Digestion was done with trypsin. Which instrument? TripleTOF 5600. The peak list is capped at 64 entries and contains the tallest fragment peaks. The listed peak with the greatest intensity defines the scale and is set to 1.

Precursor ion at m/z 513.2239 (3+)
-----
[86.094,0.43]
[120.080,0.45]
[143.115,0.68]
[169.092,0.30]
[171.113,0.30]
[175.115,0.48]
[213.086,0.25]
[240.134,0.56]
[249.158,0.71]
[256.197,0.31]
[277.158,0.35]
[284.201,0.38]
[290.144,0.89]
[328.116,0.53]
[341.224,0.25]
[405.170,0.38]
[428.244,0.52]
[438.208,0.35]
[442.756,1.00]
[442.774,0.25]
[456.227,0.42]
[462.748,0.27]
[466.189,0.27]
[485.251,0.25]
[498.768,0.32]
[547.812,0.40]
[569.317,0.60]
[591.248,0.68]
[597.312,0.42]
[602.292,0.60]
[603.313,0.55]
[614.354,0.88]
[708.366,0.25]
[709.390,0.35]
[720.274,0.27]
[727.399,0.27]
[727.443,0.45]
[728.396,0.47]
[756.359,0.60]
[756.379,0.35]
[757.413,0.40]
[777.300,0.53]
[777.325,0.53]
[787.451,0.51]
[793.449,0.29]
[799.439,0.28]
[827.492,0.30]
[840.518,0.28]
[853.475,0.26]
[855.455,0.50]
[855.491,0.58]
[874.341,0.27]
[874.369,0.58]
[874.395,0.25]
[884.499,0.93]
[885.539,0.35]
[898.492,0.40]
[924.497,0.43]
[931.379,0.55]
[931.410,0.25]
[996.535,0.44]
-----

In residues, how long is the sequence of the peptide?
The peptide has 14 residues.

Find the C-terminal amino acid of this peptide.
Arginine, written R.

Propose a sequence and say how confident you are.
AVSDSFGPGEWDDR 99%

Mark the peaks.
y_2 290.144
a_2 143.115
y_4 591.248
y_7 874.369
b_3-H2O 240.134
y_8 931.379
y_6 777.325
y_1 175.115
F immonium 120.080
y_3 405.170
b_2 171.113
y_8²⁺ 466.189

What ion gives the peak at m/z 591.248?
The peak at m/z 591.248 is the ion y_4, which here means the last 4 residues (WDDR), charge 1+.

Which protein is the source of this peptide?
Protein lifeguard 3 (TMBIM1, Q969X1), residues 79 to 92.

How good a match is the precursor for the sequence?
That is an error of +1.1 ppm, since the calculated m/z is 513.2233.

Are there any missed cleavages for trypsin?
It has none.